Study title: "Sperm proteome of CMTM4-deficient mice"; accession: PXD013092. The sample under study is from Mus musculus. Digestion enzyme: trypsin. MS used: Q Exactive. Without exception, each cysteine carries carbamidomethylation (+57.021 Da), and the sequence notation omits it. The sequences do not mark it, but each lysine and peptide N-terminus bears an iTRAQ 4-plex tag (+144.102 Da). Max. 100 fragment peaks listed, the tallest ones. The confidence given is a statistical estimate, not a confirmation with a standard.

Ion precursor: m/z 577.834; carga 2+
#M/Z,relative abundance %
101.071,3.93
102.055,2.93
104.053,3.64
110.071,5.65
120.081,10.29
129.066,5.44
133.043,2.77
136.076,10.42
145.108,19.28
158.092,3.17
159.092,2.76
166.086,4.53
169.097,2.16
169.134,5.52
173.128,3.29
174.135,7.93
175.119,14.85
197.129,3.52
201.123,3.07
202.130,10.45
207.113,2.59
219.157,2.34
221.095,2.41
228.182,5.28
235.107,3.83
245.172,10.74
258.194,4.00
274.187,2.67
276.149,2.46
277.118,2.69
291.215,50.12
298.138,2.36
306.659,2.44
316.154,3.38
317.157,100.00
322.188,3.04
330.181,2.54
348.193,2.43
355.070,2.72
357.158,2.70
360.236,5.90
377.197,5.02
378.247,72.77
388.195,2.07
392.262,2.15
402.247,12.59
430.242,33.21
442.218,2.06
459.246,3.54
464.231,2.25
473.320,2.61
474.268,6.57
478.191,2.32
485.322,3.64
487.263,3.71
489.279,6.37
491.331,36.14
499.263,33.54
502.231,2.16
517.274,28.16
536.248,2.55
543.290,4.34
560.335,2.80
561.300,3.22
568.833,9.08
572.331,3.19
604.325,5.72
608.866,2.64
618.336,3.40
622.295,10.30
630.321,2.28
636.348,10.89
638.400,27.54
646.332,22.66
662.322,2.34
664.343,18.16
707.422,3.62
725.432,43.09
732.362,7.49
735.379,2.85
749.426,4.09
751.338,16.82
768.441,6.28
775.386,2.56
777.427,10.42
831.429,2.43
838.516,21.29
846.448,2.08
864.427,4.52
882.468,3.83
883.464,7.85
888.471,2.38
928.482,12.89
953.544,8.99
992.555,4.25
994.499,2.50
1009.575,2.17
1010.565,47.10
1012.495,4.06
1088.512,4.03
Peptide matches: {"GDLSFLSK": "99%"}
Modified residues: only the fixed ones
Matched intensity: 65%
Bonds covered: 7 of 7
Species: Mus musculus
Residues the ladder does not order: none
Assigned peaks: 317.157 = b2, 378.247 = y2, 291.215 = y1, 725.432 = y5, 491.331 = y3, 499.263 = b4-H2O, 430.242 = b3, 517.274 = b4, 638.400 = y4, 646.332 = b5-H2O, 838.516 = y6, 145.108 = intact tag, 664.343 = b5, 402.247 = a3, 636.348 = a5, 202.130 = b1, 777.427 = b6, 120.081 = Imm-F, 568.833 = prec-H2O²⁺, 953.544 = y7, 174.135 = a1, 489.279 = a4, 360.236 = y2-H2O, 235.107 = internal SF, 707.422 = y5-H2O, 173.128 = internal LS-CO, 201.123 = internal LS, 274.187 = y1-NH3, 473.320 = y3-H2O, 207.113 = internal SF-CO, 330.181 = internal LSF-H2O, 348.193 = internal LSF, 846.448 = b7-H2O